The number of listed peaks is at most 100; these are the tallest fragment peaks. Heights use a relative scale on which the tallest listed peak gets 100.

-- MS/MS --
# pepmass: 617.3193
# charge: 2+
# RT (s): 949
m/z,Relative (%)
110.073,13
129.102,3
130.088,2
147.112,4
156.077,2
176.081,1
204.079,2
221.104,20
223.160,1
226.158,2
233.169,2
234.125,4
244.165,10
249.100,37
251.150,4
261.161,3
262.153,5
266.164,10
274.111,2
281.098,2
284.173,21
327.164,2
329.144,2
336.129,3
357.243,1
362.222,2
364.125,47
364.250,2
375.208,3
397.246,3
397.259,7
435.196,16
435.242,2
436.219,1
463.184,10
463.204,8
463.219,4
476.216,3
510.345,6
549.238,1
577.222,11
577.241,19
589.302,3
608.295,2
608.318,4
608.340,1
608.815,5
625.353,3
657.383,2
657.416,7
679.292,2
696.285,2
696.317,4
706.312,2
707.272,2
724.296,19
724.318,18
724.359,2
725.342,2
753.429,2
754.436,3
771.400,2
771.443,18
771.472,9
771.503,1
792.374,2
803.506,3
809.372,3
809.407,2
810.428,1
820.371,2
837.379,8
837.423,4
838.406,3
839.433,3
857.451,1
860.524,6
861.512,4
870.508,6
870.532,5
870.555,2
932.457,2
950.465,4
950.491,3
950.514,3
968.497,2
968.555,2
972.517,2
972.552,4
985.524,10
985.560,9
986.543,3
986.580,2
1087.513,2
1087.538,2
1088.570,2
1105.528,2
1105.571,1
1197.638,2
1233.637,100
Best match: (pyro)-QHDVNFLLHK, probability 99%
Monoisotopic mass: 1232.6302 Da | Backbone bonds with an ion: 8 of 9 | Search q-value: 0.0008 | Observed mass: 1232.624 Da | Order not shown by the fragments: Q1-H2
Annotated peaks: 147.112 y1 | 284.173 y2 | 397.259 y3 | 510.345 y4 | 657.416 y5 | 771.443 y6 | 870.508 y7 | 985.560 y8 | 249.100 b2 | 364.125 b3 | 577.241 b5 | 724.296 b6 | 837.379 b7 | 950.465 b8 | 1087.538 b9 | 129.102 y1-H2O | 130.088 y1-NH3 | 266.164 y2-H2O | 754.436 y6-NH3 | 1105.571 y9-NH3 | 707.272 b6-NH3 | 820.371 b7-NH3 | 932.457 b8-H2O | 221.104 a2 | 336.129 a3 | 696.317 a6 | 608.318 precursor-H2O 2+ | 608.815 precursor-NH3 2+ | 1233.637 precursor | 251.150 int LH | 261.161 int FL | 329.144 int DVN | 476.216 int DVNF | 110.073 H immonium

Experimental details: Sampled organism(s): Penaeus vannamei. The sample: material: hemolymph. Protease used: trypsin. Recorded on TripleTOF 5600.